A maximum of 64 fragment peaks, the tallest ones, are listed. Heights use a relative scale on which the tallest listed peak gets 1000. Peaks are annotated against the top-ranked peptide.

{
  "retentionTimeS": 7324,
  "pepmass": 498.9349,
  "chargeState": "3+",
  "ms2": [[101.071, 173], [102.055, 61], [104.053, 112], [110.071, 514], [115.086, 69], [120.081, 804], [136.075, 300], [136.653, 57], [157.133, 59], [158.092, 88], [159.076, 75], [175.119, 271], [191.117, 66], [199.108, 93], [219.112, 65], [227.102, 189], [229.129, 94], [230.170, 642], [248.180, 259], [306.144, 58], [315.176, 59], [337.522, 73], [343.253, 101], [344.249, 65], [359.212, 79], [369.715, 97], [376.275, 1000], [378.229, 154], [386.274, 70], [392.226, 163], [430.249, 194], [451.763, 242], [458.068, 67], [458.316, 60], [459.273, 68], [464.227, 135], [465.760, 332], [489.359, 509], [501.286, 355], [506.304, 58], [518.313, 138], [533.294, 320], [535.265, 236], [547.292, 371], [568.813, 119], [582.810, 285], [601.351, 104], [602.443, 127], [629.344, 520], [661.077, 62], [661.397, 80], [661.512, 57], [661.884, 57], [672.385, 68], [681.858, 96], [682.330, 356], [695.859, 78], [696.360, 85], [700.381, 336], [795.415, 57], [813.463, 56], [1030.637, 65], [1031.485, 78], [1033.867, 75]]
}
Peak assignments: 101.071 [imm(Q)]; 102.055 [imm(E)]; 104.053 [imm(M)]; 120.081 [imm(F)]; 158.092 [y1-NH3]; 175.119 [y1]; 229.129 [y2-NH3]; 230.170 [cleaved tag]; 306.144 [internal FAS]; 359.212 [b1]; 430.249 [b2]; 464.227 [y4]; 501.286 [b3]; 535.265 [y5]; 601.351 [a4]; 629.344 [b4]; 672.385 [a5]; 682.330 [y6]; 700.381 [b5]; 795.415 [y7]; 813.463 [b6]
Candidate: [TMT6plex]-EAAQAIFASMAR (almost certain, 99%)
Modified residues: a TMT 6/10/11-plex tag on the N-terminus | Molecular formula: C62[13C]4H108N17[15N]O19S | Theoretical neutral mass: 1493.7863 Da | Intensity explained: 41% | Cleavages seen: 9 of 11 | Source protein: Vang-like protein 2 (Vangl2, Q91ZD4) | Species: Mus musculus | Precursor neutral mass: 1493.783 Da | Residues whose order the peaks leave open: S9-A11

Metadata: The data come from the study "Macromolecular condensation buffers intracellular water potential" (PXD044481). The specimen is from Mus musculus. The proteins were cleaved with trypsin. Fragmentation: HCD; instrument: Q Exactive.